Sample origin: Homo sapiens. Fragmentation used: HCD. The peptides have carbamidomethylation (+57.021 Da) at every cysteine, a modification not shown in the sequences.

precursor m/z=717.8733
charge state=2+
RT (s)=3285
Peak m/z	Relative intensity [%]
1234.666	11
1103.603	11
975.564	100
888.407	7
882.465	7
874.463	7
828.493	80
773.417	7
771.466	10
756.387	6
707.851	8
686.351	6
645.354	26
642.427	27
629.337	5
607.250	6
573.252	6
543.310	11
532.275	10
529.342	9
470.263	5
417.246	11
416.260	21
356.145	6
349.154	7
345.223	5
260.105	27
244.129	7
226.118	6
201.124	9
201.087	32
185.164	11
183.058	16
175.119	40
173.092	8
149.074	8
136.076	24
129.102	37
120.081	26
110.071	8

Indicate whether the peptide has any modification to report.
No.

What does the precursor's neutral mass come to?
Using (m/z − 1.00728) × 2, the mass is 1433.732 Da.

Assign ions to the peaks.
175.119	y1
345.223	y3
416.260	y4
529.342	y5
642.427	y6
771.466	y7
828.493	y8
975.564	y9
1103.603	y10
1234.666	y11
201.087	b2
607.250	b5
543.310	y10-H2O^2+
173.092	a2
260.105	int MQ
120.081	imm(F)

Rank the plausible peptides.
AEMQFGELLAAVR
Probability: 0.99
Next best: none in contention

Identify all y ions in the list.
y1, y3, y4, y5, y6, y7, y8, y9, y10 and y11.